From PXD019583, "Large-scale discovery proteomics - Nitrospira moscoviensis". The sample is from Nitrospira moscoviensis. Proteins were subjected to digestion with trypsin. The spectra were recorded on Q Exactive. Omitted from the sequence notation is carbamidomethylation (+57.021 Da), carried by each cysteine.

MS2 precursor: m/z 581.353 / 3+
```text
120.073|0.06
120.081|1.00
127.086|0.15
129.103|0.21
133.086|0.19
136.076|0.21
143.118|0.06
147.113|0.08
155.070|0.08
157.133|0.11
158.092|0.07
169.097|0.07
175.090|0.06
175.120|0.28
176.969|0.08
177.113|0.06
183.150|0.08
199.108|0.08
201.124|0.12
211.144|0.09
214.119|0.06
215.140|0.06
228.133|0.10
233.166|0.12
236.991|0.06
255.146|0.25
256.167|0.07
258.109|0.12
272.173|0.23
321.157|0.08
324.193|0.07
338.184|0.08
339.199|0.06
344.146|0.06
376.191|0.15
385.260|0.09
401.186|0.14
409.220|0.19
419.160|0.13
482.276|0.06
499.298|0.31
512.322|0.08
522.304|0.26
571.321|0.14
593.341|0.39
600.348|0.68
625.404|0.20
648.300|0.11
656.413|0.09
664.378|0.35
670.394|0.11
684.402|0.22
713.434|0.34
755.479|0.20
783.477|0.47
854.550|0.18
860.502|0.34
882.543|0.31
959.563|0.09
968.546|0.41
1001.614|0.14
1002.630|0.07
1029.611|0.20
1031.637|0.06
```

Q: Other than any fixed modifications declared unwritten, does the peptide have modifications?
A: The answer is no.

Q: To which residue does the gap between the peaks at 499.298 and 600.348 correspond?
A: The gap amounts to 101.050; the matching residue is threonine (T) at residue mass 101.048.

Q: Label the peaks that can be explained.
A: 175.120 y_1+ +R, 272.173 y_2+ +P, 385.260 y_3+ +L, 499.298 y_4+ +N, 600.348 y_5+ +T, 713.434 y_6+ +L, 860.502 y_7+ +F, 959.563 y_8+ +V, 201.124 b_2+ +IS, 571.321 b_5+ +VRD, 684.402 b_6+ +L, 783.477 b_7+ +V, 882.543 b_8+ +V, 1029.611 b_9+ +F, 158.092 y_1-NH3+, 255.146 y_2-NH3+, 482.276 y_4-NH3+, 670.394 b_12-H2O++, 656.413 a_6+, 755.479 a_7+, 854.550 a_8+, 1001.614 a_9+, 183.150 int(LP-CO), 211.144 int(LP), 215.140 int(LT), 228.133 int(NL), 120.081 immonium F

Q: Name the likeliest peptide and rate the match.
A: ISVRDLVVFLTNLPR (firm)

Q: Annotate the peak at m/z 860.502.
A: Peak at m/z 860.502, assigned y_7+: the last 7 residues (FLTNLPR), charge 1+.

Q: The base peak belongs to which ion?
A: m/z 120.081 represents immonium F, namely the immonium ion of phenylalanine.